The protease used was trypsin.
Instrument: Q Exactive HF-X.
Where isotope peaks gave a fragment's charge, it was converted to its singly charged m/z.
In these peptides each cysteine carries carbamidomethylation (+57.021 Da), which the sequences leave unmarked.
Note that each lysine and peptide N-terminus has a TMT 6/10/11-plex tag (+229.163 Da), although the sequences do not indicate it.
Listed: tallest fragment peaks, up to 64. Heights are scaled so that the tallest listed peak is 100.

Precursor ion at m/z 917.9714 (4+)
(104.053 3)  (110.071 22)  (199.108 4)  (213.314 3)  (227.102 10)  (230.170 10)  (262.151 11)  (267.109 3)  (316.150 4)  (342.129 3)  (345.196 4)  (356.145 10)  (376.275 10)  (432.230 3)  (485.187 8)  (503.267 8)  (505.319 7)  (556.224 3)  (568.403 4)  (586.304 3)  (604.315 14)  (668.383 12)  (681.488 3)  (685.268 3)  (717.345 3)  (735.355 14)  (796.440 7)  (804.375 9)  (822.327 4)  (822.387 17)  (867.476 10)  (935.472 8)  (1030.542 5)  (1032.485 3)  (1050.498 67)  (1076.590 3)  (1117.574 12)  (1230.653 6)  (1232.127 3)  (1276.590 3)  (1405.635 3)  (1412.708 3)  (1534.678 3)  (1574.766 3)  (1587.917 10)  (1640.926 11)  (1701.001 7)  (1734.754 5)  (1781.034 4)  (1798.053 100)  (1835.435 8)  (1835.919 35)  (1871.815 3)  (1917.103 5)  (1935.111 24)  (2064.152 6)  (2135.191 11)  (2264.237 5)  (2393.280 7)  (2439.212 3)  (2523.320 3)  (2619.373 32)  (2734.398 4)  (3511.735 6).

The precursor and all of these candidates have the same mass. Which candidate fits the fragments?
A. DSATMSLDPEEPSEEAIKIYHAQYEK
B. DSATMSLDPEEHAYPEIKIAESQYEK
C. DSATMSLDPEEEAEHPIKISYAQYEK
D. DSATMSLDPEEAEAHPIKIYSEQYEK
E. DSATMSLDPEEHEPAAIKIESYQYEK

C; DSATMSLDPEEEAEHPIKISYAQYEK.

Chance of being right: 99%
Identified fragments: immonium M (104.053); immonium H (110.071); internal PE-CO (199.108); internal PE (227.102); intact tag (230.170); internal EH (267.109); internal SLD (316.150); internal DPE (342.129); b1 (345.196); internal PEE (356.145); y1 (376.275); b2 (432.230); internal PEEE (485.187); b3 (503.267); y2 (505.319); internal PEEEA (556.224); internal PIK (568.403); b4-H2O (586.304); b4 (604.315); y3 (668.383); internal PIKI (681.488); internal PEEEAE (685.268); b5-H2O (717.345); b5 (735.355); y4 (796.440); b6-H2O (804.375); b6 (822.387); y5 (867.476); b7 (935.472); y6 (1030.542); b8-H2O (1032.485); b8 (1050.498); y7 (1117.574); y8 (1230.653); b10 (1276.590); b11 (1405.635); b12 (1534.678); y9 (1587.917); y10 (1701.001); b14 (1734.754); y11-NH3 (1781.034); y11 (1798.053); b15 (1871.815); y12-H2O (1917.103); y12 (1935.111); y13 (2064.152); y14 (2135.191); y15 (2264.237); y16 (2393.280); b18 (2439.212); y18 (2619.373); y19 (2734.398)